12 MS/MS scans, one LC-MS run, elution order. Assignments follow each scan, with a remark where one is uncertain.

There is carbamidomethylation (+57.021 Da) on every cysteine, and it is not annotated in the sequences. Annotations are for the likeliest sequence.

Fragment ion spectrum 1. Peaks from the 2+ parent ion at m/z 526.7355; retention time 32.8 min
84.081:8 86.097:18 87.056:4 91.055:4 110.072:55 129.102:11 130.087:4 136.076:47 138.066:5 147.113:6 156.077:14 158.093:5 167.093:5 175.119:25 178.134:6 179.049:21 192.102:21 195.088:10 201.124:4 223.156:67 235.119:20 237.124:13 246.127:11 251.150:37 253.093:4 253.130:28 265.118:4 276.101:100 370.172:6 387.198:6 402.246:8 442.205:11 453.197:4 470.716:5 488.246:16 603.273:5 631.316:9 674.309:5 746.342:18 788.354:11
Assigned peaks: 87.056 -> immonium N, 136.076 -> immonium Y, 158.093 -> y1-NH3, 175.119 -> y1, 237.124 -> a2, 265.118 -> b2, 370.172 -> y3-NH3, 387.198 -> y3, 488.246 -> y4, 603.273 -> y5, 674.309 -> y6, 788.354 -> y7
Best candidate: YTNAN[Deamidated]TPDR (near certain, 99%)

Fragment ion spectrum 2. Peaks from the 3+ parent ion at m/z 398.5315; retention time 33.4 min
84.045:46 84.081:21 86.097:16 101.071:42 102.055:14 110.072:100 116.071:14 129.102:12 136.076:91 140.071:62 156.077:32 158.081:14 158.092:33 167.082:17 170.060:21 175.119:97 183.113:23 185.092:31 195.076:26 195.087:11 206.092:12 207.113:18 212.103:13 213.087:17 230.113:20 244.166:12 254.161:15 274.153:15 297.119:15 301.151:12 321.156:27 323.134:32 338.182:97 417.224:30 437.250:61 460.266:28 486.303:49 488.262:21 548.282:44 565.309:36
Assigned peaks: 84.045 -> immonium Q-NH3, 101.071 -> immonium Q, 110.072 -> immonium H, 136.076 -> immonium Y, 212.103 -> y2-H2O, 213.087 -> y2-NH3, 230.113 -> y2, 254.161 -> b2, 417.224 -> b3, 460.266 -> a4, 488.262 -> b4
Best candidate: RPYAPGQHGPN (likely, 65%)

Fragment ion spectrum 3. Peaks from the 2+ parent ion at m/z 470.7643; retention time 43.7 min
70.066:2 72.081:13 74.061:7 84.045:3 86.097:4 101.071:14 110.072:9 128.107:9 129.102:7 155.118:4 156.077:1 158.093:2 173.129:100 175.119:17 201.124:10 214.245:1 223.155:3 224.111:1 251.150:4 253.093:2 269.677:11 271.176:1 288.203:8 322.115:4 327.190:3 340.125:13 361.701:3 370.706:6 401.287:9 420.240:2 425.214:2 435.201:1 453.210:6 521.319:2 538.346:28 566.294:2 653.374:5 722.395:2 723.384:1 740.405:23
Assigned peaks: 72.081 -> immonium V, 74.061 -> a1, 86.097 -> immonium L/I, 110.072 -> immonium H, 158.093 -> y1-NH3, 173.129 -> a2, 175.119 -> y1, 201.124 -> b2, 223.155 -> internal-HI-CO, 251.150 -> internal-HI, 253.093 -> internal-DH, 269.677 -> y4++, 271.176 -> y2-NH3, 288.203 -> y2, 322.115 -> internal-SDH-H2O, 327.190 -> y5++, 340.125 -> internal-SDH, 361.701 -> y6-H2O++, 370.706 -> y6++, 401.287 -> y3, 420.240 -> y7++, 453.210 -> internal-SDHI, 521.319 -> y4-NH3, 538.346 -> y4, 653.374 -> y5, 722.395 -> y6-H2O, 723.384 -> y6-NH3, 740.405 -> y6
Best candidate: TVSDHILR (near certain, 99%)

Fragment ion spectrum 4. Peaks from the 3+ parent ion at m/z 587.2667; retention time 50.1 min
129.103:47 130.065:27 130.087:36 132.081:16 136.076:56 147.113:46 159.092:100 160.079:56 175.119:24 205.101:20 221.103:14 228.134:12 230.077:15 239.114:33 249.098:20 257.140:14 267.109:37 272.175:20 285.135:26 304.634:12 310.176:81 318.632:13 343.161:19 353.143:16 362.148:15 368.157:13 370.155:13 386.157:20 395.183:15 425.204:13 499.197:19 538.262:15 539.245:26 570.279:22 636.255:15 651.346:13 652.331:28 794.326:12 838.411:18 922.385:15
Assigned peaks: 129.103 -> y1-H2O, 130.087 -> y1-NH3, 147.113 -> y1, 636.255 -> b6, 794.326 -> b8
Best candidate: GCSISMASASMMTQAVK (toss-up, 55%); else GEADVTRSDSGM[Oxidation]IDYK (long shot, 20%)

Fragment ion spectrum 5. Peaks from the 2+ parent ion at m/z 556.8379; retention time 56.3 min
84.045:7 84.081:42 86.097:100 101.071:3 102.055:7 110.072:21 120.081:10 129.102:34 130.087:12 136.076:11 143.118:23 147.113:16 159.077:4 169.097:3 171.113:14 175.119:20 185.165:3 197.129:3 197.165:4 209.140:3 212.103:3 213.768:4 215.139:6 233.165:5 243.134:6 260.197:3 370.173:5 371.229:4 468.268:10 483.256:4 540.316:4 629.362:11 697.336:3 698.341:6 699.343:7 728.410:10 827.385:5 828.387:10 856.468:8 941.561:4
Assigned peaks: 84.045 -> immonium E-H2O, 84.081 -> immonium K-NH3, 86.097 -> immonium L/I, 102.055 -> immonium E, 129.102 -> y1-H2O, 130.087 -> y1-NH3, 147.113 -> y1, 260.197 -> y2, 370.173 -> internal-PASN, 371.229 -> b3, 483.256 -> internal-PASNI, 629.362 -> y6
Best candidate: KLELPASNIK (likely, 65%)

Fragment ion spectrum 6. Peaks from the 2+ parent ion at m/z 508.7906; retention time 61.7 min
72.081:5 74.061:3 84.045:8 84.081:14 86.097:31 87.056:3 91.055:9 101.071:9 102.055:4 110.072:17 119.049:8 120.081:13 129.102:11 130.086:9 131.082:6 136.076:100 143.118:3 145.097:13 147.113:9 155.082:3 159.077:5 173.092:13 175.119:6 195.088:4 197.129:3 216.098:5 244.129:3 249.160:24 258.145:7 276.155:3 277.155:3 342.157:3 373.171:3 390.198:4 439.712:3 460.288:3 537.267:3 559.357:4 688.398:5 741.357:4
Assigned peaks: 72.081 -> immonium V, 74.061 -> immonium T, 84.045 -> immonium E-H2O, 86.097 -> immonium L/I, 102.055 -> immonium E, 131.082 -> a2, 159.077 -> b2, 175.119 -> y1, 216.098 -> b3, 460.288 -> y4, 559.357 -> y5, 688.398 -> y6
Best candidate: SAGLEVTAIR (very likely, 90%)

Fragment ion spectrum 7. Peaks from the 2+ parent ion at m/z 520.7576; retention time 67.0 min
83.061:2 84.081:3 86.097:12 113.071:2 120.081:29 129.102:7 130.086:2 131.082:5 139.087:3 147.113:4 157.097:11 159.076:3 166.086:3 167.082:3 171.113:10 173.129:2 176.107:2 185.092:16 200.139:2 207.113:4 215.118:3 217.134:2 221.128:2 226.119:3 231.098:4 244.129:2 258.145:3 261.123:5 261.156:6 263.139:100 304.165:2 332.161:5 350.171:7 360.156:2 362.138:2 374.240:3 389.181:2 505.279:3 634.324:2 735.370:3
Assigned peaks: 84.081 -> immonium K-NH3, 86.097 -> immonium L/I, 120.081 -> immonium F, 129.102 -> y1-H2O, 130.086 -> y1-NH3, 131.082 -> a2, 147.113 -> y1, 159.076 -> b2, 244.129 -> y2-NH3, 261.156 -> y2, 362.138 -> internal-TEM, 374.240 -> y3, 389.181 -> b4-H2O, 505.279 -> y4, 634.324 -> y5, 735.370 -> y6
Best candidate: ASFTEMLNK (near certain, 98%)

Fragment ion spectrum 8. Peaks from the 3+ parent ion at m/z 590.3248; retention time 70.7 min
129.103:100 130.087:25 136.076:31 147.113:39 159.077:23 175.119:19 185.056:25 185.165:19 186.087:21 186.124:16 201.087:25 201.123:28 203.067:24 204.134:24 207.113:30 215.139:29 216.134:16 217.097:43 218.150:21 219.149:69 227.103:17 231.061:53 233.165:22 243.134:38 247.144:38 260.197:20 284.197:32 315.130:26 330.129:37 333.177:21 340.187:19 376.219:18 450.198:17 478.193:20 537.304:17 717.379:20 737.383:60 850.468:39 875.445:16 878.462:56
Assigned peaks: 129.103 -> y1-H2O, 130.087 -> y1-NH3, 136.076 -> immonium Y, 147.113 -> y1, 186.124 -> y2-H2O, 204.134 -> y2, 219.149 -> a2, 247.144 -> b2, 340.187 -> internal-PEI, 376.219 -> y4, 878.462 -> y8
Best candidate: VFIEVSSKPEIYTAGK with an M+1 precursor (very likely, 90%)

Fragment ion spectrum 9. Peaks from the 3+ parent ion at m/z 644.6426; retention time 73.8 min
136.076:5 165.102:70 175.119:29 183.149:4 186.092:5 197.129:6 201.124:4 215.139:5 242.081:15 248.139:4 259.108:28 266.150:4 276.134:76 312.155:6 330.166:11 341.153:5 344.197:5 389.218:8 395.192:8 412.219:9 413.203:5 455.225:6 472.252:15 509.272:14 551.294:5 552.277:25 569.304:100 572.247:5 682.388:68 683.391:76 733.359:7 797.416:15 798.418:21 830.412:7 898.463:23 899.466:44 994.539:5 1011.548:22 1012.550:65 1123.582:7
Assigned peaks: 136.076 -> immonium Y, 175.119 -> y1, 472.252 -> y9++, 572.247 -> b5, 733.359 -> y7, 830.412 -> y8
Best candidate: N[Deamidated]GYHVIMGDLPGQGQTSR with an M+1 precursor (toss-up, 60%)

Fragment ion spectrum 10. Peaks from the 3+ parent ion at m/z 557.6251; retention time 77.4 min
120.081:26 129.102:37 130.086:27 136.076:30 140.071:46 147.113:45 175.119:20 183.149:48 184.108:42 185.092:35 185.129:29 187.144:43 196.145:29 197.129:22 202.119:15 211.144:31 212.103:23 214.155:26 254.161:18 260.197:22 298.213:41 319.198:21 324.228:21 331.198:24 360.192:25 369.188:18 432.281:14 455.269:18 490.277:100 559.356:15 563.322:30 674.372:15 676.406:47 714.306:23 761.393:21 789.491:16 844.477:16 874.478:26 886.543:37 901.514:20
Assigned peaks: 129.102 -> y1-H2O, 130.086 -> y1-NH3, 147.113 -> y1, 254.161 -> b2, 369.188 -> b3, 674.372 -> y6, 714.306 -> b6, 844.477 -> y8
Best candidate: RPN[Deamidated]TDELGLEELGVK (very likely, 85%)

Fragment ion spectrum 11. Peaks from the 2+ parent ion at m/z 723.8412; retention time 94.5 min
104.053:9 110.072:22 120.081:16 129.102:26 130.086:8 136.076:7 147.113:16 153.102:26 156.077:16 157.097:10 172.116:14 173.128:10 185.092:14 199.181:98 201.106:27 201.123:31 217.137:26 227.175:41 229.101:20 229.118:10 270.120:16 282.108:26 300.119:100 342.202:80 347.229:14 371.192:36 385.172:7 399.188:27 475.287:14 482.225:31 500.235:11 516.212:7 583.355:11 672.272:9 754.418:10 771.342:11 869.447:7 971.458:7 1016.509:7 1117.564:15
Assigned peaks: 104.053 -> immonium M, 110.072 -> immonium H, 120.081 -> immonium F, 156.077 -> y1, 217.137 -> a2, 270.120 -> y2
Best candidate: MLPMFSEELVNH (toss-up, 40%)

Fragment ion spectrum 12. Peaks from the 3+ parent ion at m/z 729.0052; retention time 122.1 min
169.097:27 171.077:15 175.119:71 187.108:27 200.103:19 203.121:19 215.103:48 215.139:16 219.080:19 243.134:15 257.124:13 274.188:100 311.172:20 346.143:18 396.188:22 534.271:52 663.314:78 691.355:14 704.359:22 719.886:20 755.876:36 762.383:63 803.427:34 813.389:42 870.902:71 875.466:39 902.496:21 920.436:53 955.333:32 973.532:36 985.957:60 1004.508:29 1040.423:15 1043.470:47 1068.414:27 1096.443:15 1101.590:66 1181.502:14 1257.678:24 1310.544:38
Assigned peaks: 175.119 -> y1, 187.108 -> a2, 215.103 -> b2, 215.139 -> internal-LE-CO, 243.134 -> internal-LE, 274.188 -> y2, 346.143 -> b3, 534.271 -> y4, 663.314 -> y5, 691.355 -> y11++, 755.876 -> y12++, 762.383 -> y6, 813.389 -> y13++, 870.902 -> y14++, 875.466 -> y7, 920.436 -> y15++, 955.333 -> b8, 985.957 -> y16++, 1004.508 -> y8, 1040.423 -> a9, 1043.470 -> y17++, 1068.414 -> b9, 1181.502 -> b10, 1310.544 -> b11
Best candidate: VDMVDDEELLELVEMEVR with a sodium ion in place of a proton (+21.982 Da) (unlocalised) (very likely, 90%)

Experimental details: Sample from Staphylococcus aureus. Experimental condition: strain: SA191REV (sequence type 239); material: cells; medium: LB. The proteins were cleaved with trypsin. Acquisition instrument: Q Exactive HF.